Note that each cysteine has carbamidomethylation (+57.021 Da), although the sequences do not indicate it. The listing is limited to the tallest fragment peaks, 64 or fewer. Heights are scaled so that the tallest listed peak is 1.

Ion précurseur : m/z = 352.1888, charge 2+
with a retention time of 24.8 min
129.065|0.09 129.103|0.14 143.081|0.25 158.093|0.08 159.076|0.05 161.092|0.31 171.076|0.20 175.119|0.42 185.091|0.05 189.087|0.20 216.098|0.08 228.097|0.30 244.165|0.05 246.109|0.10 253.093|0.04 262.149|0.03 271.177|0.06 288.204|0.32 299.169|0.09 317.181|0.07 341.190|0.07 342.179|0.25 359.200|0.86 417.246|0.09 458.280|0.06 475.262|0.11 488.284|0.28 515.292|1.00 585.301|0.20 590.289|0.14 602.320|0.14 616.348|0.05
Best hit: STGVPSR (almost certain, 99%)
Modifications: none
Monoisotopic mass: 702.3661 Da
Precursor error: -4.3 ppm
Backbone bonds with an ion: 6 of 6
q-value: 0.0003
Residues whose order the peaks leave open: none
Peak assignments: 158.09 y(1)-NH3 | 159.08 int TG | 161.09 a(2) | 171.08 b(2)-H2O | 175.12 y(1) | 185.09 int PS | 189.09 b(2) | 228.10 b(3)-H2O | 246.11 b(3) | 262.15 y(2) | 341.19 y(3)-H2O | 342.18 y(3)-NH3 | 359.20 y(3) | 458.28 y(4) | 515.29 y(5) | 616.35 y(6)

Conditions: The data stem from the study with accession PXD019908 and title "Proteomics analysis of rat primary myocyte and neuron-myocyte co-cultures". organism=Rattus norvegicus. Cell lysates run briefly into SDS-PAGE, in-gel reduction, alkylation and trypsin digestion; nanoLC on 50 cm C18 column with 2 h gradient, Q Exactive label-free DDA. Proteolysis was carried out with trypsin. Run on Q Exactive.